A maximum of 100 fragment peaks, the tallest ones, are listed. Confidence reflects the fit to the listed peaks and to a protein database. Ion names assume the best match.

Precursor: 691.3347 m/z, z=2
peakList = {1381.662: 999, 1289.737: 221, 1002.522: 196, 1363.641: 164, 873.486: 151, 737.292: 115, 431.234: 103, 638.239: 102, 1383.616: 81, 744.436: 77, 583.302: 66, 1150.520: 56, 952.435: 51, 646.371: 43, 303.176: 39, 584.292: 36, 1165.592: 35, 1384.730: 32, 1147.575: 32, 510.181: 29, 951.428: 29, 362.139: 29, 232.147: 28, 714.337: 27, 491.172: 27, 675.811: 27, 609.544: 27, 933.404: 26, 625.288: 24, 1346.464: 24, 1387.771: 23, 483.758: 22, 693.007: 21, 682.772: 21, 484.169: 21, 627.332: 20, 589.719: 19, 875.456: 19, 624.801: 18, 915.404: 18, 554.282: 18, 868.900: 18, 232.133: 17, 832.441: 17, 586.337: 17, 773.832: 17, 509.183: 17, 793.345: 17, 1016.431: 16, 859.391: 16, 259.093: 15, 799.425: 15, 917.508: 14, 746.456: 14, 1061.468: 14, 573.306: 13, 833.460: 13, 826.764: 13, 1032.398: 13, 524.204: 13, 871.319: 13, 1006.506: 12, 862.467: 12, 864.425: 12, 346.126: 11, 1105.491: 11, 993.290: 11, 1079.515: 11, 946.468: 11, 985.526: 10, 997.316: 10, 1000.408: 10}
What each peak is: 303.176 -> y3 +AGR, 431.234 -> y4 +Q, 744.436 -> y6 +VK[hydroxyisobutyryl], 873.486 -> y7 +E, 1002.522 -> y8 +E, 1165.592 -> y9 +Y, 583.302 -> y9 2+, 509.183 -> b4, 638.239 -> b5 +E, 737.292 -> b6 +V, 951.428 -> b7 +K[hydroxyisobutyryl], 1150.520 -> b9 +QA, 1147.575 -> y9-H2O, 362.139 -> b3-H2O, 491.172 -> b4-H2O, 933.404 -> b7-H2O, 1061.468 -> b8-H2O, 1381.662 -> precursor
Best match: DTYEEVK[hydroxyisobutyryl]QAGR (prob. 90%)
PTMs: hydroxyisobutyrylation on K7 | Cleavages seen: 8 of 10 | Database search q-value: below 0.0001 | Precursor neutral mass: 1380.655 Da | Order not shown by the fragments: D1-T2, G10-R11

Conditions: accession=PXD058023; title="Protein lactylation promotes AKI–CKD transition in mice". Organism(s): Mus musculus. Experimental condition: material: kidney. The digest was prepared with trypsin. Instrument | timsTOF Pro. The software merged each recognised isotope cluster into one peak at charge 1.